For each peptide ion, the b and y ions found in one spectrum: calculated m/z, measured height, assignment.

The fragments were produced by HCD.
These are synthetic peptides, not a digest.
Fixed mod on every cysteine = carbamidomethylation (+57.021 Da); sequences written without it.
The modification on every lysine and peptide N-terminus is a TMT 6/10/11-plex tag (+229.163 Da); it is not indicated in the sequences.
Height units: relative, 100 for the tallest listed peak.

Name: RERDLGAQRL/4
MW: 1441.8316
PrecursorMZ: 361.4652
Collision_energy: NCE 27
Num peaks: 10
262.819 100 b4+++
288.203 5 y2+
319.521 5 b6+++
343.200 10 b7+++
385.886 14 b8+++
416.262 29 y3+
487.299 14 y4+
514.296 5 b7++
544.320 24 y5+
657.404 24 y6+

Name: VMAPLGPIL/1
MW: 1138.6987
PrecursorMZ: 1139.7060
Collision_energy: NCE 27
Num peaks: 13
329.239 12 b1+
342.239 6 y3+
399.260 7 y4+
460.279 23 b2+
531.316 100 b3+
609.397 60 y6+
628.369 8 b4+
680.434 15 y7+
741.453 46 b5+
798.474 51 b6+
811.475 6 y8+
895.527 2 b7+
1008.611 29 b8+

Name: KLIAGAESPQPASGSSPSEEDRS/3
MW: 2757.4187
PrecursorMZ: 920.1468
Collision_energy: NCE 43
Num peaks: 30
262.151 75 y2+
294.218 19 b1++
350.760 48 b2++
377.178 26 y3+
407.302 62 b3++
410.178 4 y7++
442.820 40 b4++
471.331 98 b5++
506.221 20 y4+
506.850 69 b6++
571.371 100 b7++
587.428 73 b1+
614.887 58 b8++
635.263 6 y5+
663.413 4 b9++
700.512 40 b2+
722.295 7 y6+
813.596 43 b3+
819.348 37 y7+
884.633 25 b4+
906.380 18 y8+
941.655 28 b5+
993.412 10 y9+
1012.692 23 b6+
1050.433 25 y10+
1137.465 31 y11+
1141.734 26 b7+
1208.503 22 y12+
1228.767 12 b8+
1305.555 63 y13+

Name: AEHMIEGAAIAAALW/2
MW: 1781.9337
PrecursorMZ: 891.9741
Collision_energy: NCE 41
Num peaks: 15
205.097 7 y1+
301.207 2 b1+
318.181 3 y2+
430.250 7 b2+
499.252 100 b7++
534.771 90 b8++
567.309 26 b3+
570.289 55 b9++
626.831 2 b10++
698.349 20 b4+
811.433 7 b5+
940.476 3 b6+
997.497 3 b7+
1068.535 4 b8+
1139.572 5 b9+

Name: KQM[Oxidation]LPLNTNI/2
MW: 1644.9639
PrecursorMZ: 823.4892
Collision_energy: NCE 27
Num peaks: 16
246.145 10 y2+
347.193 5 y3+
461.235 5 y4+
536.833 5 b5++
587.428 10 b1+
593.375 43 b6++
650.397 71 b7++
671.372 48 y6+
700.920 71 b8++
715.487 5 b2+
757.942 100 b9++
784.456 5 y7+
862.522 5 b3+
975.606 29 b4+
1185.743 5 b6+
1299.786 5 b7+